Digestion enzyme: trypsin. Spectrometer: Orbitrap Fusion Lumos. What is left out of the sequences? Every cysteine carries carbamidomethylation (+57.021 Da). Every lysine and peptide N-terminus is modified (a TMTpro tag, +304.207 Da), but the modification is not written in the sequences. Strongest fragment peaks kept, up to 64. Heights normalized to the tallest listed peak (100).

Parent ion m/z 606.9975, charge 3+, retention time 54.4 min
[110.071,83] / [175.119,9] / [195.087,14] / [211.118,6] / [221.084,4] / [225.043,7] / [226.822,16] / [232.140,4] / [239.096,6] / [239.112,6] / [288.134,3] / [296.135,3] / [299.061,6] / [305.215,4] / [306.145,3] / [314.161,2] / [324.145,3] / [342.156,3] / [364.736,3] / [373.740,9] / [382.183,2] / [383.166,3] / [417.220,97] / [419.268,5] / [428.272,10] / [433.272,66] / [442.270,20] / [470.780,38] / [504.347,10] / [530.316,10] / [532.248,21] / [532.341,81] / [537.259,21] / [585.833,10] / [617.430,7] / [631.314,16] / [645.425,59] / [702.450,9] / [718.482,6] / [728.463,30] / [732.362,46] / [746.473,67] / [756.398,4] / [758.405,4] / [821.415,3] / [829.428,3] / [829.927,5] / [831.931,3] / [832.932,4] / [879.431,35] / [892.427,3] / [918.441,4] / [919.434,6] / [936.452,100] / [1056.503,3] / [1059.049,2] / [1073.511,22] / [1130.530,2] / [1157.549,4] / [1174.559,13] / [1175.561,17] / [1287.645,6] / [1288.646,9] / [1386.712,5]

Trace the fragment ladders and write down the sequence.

Since the precursor at m/z 606.9975 has charge 3+, its neutral mass is 1817.971 Da.

y series, read from the C-terminus, starting from water plus a proton (19.018):
y1 175.119: +156.101 = R
y2 232.140: +57.021 = G
y4 417.220: +185.080 = a gap that could be A + N, or G + Q
y5 532.248: +115.028 = D
y6 631.314: +99.066 = V
y7 732.362: +101.048 = T
y8 879.431: +147.069 = F
y9 936.452: +57.021 = G
y10 1073.511: +137.059 = H
y11 1174.559: +101.048 = T
y12 1287.645: +113.086 = L/I
y13 1386.712: +99.067 = V
Taking the last y ion from MH+ leaves 432.27 = Q with the terminal +304.21

b series read N-terminus first; origin at a proton (1.007):
b1 433.272: +432.265 = Q with the terminal +304.21
b2 532.341: +99.069 = V
b3 645.425: +113.084 = L/I
b4 746.473: +101.048 = T

Combined: QVLTHGFTVD[185.080]GR. These steps give only the mass of each gap. Leu and Ile weigh the same, so both are written L.

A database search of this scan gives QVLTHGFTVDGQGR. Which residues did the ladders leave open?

GQ weighs 185.080, for the gap of 185.080.
Peptide mass: 1817.971 Da (calculated).

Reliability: 99%
Assigned peaks:
936.45 y9
417.22 y4
110.07 imm. H
532.34 b2
746.47 b4
433.27 b1
645.43 b3
732.36 y7
470.78 b6²⁺
879.43 y8
728.46 b4-H2O
1073.51 y10
532.25 y5
537.26 y10²⁺
442.27 b5²⁺
1175.56 y11 iso1
631.31 y6
195.09 HG internal
1174.56 y11
585.83 b8-H2O²⁺
504.35 a2
175.12 y1
1288.65 y12 iso1
617.43 a3
718.48 a4
1287.65 y12
919.43 y9-NH3
239.11 TH internal
211.12 TH-CO internal
1386.71 y13
918.44 y9-H2O
232.14 y2
305.22 cleaved tag
296.14 THG internal
288.13 GFT-H2O internal
306.15 GFT internal
342.16 HGF internal